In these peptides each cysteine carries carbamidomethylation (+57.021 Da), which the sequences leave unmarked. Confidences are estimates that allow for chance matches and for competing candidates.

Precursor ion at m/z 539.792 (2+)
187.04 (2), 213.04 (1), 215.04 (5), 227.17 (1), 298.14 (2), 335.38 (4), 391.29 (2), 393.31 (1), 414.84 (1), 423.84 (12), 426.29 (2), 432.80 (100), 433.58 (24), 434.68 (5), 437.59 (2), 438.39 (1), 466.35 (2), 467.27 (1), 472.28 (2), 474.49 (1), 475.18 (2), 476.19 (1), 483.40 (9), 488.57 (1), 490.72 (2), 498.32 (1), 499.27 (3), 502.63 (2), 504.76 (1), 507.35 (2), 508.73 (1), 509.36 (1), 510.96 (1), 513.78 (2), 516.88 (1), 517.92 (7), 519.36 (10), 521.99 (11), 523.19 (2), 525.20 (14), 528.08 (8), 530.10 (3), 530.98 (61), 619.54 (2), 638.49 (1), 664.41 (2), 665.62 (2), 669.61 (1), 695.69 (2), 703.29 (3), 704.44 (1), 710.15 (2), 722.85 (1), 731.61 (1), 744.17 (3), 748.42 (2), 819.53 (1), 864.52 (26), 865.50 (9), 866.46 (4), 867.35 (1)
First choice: unknown

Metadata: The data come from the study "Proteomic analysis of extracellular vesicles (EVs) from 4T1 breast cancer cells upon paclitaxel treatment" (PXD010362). Sampled organism(s): Mus musculus. Sample conditions: strain: 4T1; material: extracellular vesicles; treatment: paclitaxel; time: 72 h; medium: EV-depleted medium with 5% FBS. The instrument was LTQ Orbitrap Elite. Fragment tolerance: 0.5 m/z.